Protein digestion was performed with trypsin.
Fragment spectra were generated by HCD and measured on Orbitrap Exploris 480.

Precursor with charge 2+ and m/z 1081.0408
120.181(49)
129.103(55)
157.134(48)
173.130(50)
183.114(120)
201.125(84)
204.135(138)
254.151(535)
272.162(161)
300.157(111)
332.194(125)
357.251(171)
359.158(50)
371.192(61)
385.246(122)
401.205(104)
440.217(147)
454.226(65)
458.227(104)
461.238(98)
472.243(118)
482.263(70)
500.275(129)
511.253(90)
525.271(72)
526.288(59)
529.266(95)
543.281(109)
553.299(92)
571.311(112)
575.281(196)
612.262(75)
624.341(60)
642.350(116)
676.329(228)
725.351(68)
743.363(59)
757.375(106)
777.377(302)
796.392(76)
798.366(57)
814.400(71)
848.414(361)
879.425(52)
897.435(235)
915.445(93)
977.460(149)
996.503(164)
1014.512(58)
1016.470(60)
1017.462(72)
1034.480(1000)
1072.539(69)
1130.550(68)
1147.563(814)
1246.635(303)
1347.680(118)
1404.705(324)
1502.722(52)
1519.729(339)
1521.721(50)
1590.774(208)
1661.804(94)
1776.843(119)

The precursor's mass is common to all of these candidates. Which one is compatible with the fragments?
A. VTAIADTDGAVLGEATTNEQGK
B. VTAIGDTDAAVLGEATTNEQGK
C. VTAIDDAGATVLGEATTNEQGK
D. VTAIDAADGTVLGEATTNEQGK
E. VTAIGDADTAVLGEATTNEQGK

The answer is D. A count of matched b and y ions gives 19 for A, 17 for B, 22 for C, 27 for D and 18 for E.

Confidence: secure, 99%
Fragment matches:
1034.480 → y(10)+
1147.563 → y(11)+
254.151 → b(3)-H2O+
848.414 → y(8)+
1519.729 → y(15)+
1404.705 → y(14)+
1246.635 → y(12)+
777.377 → y(7)+
897.435 → b(10)-H2O+
676.329 → y(6)+
1590.774 → y(16)+
575.281 → y(5)+
357.251 → a(4)+
996.503 → b(11)-H2O+
272.162 → b(3)+
977.460 → y(9)+
204.135 → y(2)+
500.275 → b(5)+
332.194 → y(3)+
385.246 → b(4)+
183.114 → b(2)-H2O+
1776.843 → y(18)+
1347.680 → y(13)+
642.350 → b(7)+
571.311 → b(6)+
300.157 → internal-AID
757.375 → b(8)+
401.205 → internal-TAID
461.238 → y(4)+
1661.804 → y(17)+
915.445 → b(10)+
553.299 → b(6)-H2O+
201.125 → b(2)+
796.392 → b(9)-H2O+
1017.462 → y(10)-NH3+
814.400 → b(9)+
482.263 → b(5)-H2O+
371.192 → internal-AIDA
624.341 → b(7)-H2O+
1016.470 → y(10)-H2O+
1014.512 → b(11)+
129.103 → y(1)-H2O+
173.130 → a(2)+
359.158 → internal-GEAT